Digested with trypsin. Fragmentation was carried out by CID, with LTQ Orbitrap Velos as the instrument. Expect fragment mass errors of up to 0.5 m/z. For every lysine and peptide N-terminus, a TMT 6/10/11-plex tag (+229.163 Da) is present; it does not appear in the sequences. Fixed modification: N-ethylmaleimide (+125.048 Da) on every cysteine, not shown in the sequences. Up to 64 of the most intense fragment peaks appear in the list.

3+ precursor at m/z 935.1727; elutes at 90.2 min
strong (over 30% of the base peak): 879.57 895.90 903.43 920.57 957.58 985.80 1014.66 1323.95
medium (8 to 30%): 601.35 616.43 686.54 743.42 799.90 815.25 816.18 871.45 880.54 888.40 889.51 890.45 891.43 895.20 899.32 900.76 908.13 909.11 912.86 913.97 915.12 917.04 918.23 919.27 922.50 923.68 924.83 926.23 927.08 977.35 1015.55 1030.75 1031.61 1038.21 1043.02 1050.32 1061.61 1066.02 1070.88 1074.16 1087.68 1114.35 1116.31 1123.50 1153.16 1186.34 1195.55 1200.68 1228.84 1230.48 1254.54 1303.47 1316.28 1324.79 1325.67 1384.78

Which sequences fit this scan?
DCINTIKQEEGVFGFYK
Posterior probability: 98%
Alternative assignments: none

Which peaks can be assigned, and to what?
mz,ion
1014.66,b6
879.57,b10 2+
957.58,b12 2+
895.90,y11 2+
815.25,b9 2+
908.13,b11 2+
890.45,y5
1015.55,b6 M+1
686.54,y3 or b3
1116.31,y15 2+
891.43,y5 M+1
743.42,y4
1230.48,y16 2+

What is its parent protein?
Mitochondrial outer membrane protein SLC25A46 (Slc25a46, Q9CQS4), residues 371 to 387.

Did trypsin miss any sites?
1, C-terminal to K7.

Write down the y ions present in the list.
y4, y5, y11, y15 and y16.